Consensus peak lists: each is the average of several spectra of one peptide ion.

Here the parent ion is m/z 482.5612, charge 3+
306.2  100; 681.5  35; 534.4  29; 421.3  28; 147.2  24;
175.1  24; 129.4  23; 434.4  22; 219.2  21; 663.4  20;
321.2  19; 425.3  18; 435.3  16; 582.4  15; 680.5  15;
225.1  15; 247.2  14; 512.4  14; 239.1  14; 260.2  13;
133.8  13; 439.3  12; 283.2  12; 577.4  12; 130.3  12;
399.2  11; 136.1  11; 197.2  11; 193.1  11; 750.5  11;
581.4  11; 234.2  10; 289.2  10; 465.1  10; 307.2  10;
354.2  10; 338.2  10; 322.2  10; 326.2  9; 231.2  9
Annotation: 175.1 y1+, 306.2 y2+, 421.3 y3+, 534.4 y4+, 663.4 y5+, 750.5 y6+, 338.2 b3+, 425.3 b4+, 289.2 y2-NH3+
Peptide: VTHSPSSSELDMR
Match probability: 99%
Explained intensity: 36% | Backbone bonds with an ion: 8 of 12

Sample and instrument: The sample analysed here came from Zea mays. Acquired with HCD fragmentation. The fragment scans are low resolution (about ±0.5 m/z).